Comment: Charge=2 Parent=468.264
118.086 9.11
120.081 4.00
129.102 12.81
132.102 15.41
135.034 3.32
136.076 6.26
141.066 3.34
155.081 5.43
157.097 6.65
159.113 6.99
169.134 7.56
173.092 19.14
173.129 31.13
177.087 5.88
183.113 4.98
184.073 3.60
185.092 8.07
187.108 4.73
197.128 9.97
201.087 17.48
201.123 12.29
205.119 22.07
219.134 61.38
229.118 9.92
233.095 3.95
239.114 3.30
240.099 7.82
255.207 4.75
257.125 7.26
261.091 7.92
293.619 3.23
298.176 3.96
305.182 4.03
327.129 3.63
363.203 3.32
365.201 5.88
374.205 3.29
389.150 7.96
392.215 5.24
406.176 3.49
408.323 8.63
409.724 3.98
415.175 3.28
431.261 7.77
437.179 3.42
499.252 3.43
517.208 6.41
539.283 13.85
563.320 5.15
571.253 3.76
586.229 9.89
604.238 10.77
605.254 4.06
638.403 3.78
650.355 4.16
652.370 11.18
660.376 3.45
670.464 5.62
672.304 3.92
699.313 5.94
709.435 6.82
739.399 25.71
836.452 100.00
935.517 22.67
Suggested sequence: VPSLFSKSA (almost certain, 99%)
PTMs: none; Formula: C43H70N10O13; Share of listed intensity explained: 35%; Backbone bonds with an ion: 7 of 8; Protein's organism: Homo sapiens; Order not fixed by the main ion series: S8-A9
Peak identities: y2 +SA (177.087) | y3 +K (305.182) | y4 +S (392.215) | y5 +F (539.283) | y6 +L (652.370) | y7 +S (739.399) | y8 +P (836.452) | b2 +VP (197.128) | y4-H2O (374.205) | y8-H2O²⁺ (409.724) | a2 (169.134) | parent (935.517) | internal PSL (298.176) | internal FSK (363.203) | internal PSLFSK (660.376) | imm. F (120.081)

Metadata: The biological source of the sample is Homo sapiens. Frozen tumour tissue was homogenised and lysed in CHAPS. MHC I complexes were immunoprecipitated with W6/32, eluted with acid and peptides desalted on C18 stage tips. Runs used a nanoLC Aurora 25 cm C18 column with a 106 min gradient on an Orbitrap Ascend in DDA mode. Sample details: material: primary tumor tissue (large intestine); clinical group: mucinous adenocarcinoma; extract: HLA class I peptides (W6/32 immunoprecipitation). Keep in mind that nobody digested this sample with a protease before measuring it. Data were collected on Orbitrap Ascend.